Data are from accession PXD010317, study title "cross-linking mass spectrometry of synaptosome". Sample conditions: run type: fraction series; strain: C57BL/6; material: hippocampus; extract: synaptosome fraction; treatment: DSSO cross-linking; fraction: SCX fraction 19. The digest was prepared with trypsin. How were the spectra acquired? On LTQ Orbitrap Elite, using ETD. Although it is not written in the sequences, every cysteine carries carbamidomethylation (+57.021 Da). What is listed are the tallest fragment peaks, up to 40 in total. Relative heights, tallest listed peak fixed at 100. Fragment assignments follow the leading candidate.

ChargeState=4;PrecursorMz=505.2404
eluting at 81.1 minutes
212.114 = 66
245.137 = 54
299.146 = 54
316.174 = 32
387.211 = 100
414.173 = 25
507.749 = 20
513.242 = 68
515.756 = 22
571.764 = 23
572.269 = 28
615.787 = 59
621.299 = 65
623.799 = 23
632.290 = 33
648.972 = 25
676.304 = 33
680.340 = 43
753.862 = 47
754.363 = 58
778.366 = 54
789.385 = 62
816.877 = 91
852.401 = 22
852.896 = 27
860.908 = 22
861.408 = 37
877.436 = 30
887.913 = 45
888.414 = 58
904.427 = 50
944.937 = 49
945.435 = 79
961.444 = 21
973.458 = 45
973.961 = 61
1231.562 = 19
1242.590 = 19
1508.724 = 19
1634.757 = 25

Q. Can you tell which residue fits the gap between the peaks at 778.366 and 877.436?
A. The gap comes to 99.070. The residue that fits is valine (V), residue mass 99.068.

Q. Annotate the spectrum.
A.
- z2 +NK, 245.137
- z3 +A, 316.174
- z4 +A, 387.211
- z7 +MPY, 778.366
- z8 +V, 877.436
- z9^2 +H, 507.749
- z10^2 +E, 572.269
- z11^2 +S, 615.787
- z13^2 +YI, 753.862
- z15^2 +DV, 860.908
- z16^2 +S, 904.427
- z17^3 +H, 648.972
- c2 +GH, 212.114
- c3 +S, 299.146
- c4 +D, 414.173
- c5 +V, 513.242
- c6 +Y, 676.304
- c7 +I, 789.385
- c10^2 +SEH, 571.764
- c11^2 +V, 621.299
- c14^2 +MPY, 816.877
- c15^2 +A, 852.401
- c16^2 +A, 887.913
- c17^2 +N, 944.937
- z13^2 iso1, 754.363
- c15^2 iso1, 852.896
- z15^2 iso1, 861.408
- c16^2 iso1, 888.414
- c17^2 iso1, 945.435

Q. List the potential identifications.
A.
1. GHSDVYISEHVMPYAANK (almost certain)